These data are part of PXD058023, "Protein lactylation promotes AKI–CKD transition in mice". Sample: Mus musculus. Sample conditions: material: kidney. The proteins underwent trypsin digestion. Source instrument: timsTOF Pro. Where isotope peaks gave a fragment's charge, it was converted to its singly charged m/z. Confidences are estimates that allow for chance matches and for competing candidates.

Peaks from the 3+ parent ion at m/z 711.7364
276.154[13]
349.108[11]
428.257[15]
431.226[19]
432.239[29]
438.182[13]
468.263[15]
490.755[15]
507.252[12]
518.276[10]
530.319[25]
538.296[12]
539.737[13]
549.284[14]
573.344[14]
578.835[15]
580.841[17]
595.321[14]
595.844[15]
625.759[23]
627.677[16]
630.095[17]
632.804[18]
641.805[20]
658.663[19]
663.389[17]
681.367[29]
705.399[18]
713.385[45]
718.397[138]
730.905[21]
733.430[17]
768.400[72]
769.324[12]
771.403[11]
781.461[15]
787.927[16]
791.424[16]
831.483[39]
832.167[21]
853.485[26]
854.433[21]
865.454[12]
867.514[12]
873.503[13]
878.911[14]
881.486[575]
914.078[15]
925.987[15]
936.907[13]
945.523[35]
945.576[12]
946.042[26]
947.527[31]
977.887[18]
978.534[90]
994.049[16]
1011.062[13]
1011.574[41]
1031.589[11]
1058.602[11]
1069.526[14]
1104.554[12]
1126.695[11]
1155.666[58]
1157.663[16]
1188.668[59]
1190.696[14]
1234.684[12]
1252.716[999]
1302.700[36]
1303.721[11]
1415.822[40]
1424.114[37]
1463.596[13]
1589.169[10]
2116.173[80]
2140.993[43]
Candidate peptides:
- IEGRPGASLPPLNLK[+72.0211]ELEK | 90%
Elemental formula: C95H161N25O30
Monoisotopic mass: 2132.1841 Da
Precursor error: +1.5 ppm
Cleavages seen: 12 of 18
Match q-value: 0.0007
Measured neutral mass: 2132.187 Da
Order not shown by the fragments: I1-E2, G3-A7, E16-L17
Annotated peaks: 276.154 [y2 +EK] | 518.276 [y4 +EL] | 718.397 [y5 +K[+72.0211]] | 831.483 [y6 +L] | 945.523 [y7 +N] | 1058.602 [y8 +L] | 1155.666 [y9 +P] | 1252.716 [y10 +P] | 946.042 [y17^2] | 681.367 [b7] | 768.400 [b8 +S] | 881.486 [b9 +L] | 978.534 [b10 +P] | 538.296 [b11^2 +P] | 1188.668 [b12 +L] | 1302.700 [b13 +N] | 1415.822 [b14 +L] | 994.049 [b18^2] | 1234.684 [y10-18] | 432.239 [b9-18^2] | 853.485 [a9]